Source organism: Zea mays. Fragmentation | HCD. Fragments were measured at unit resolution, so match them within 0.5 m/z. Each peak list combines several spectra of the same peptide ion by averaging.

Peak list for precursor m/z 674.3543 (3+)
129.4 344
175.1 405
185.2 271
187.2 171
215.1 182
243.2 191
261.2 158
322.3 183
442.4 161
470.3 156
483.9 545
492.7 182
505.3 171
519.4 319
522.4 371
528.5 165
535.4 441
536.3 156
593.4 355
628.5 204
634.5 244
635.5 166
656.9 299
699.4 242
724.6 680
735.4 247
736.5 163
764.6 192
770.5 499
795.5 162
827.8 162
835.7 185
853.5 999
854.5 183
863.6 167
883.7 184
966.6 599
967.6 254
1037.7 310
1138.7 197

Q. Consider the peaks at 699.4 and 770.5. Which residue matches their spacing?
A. The spacing of 71.1 matches alanine (A), whose residue mass is 71.0.

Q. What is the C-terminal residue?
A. R (arginine).

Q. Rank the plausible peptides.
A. AGNKGAEAALTAIEMASLFR
Estimated confidence: 99%

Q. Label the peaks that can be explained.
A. 175.1 [y1], 322.3 [y2], 522.4 [y4], 593.4 [y5], 724.6 [y6], 853.5 [y7], 966.6 [y8], 1037.7 [y9], 1138.7 [y10], 243.2 [b3], 628.5 [b7], 699.4 [b8], 770.5 [b9], 883.7 [b10], 442.4 [b10²⁺], 492.7 [b11²⁺], 528.5 [b12²⁺], 505.3 [y4-NH3], 483.9 [y8²⁺ or b11-H2O²⁺], 519.4 [y9²⁺ or b12-H2O²⁺], 854.5 [y7 iso1], 967.6 [y8 iso1]